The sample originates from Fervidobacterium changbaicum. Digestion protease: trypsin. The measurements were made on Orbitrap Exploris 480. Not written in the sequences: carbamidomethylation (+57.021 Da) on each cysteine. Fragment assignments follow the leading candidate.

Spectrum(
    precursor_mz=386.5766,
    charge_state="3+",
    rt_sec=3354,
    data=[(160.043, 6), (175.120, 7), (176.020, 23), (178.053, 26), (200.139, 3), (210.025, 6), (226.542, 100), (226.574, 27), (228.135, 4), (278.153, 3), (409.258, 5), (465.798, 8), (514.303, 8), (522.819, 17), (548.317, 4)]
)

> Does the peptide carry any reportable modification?
None.

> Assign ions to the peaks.
- y1 +R, 175.120
- y4 +PIY, 548.317
- y6++ +LR, 409.258
- y7++ +L, 465.798
- y8++ +N, 522.819
- b2 +LN, 228.135
- y8-NH3++, 514.303
- a2, 200.139

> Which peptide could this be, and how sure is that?
1. LNLLRPIYR - 99%

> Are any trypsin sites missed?
Missed cleavages: none.

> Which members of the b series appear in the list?
b2.

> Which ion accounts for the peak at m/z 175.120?
You are looking at y1 at m/z 175.120, which corresponds to the last residue (R), charge 1+.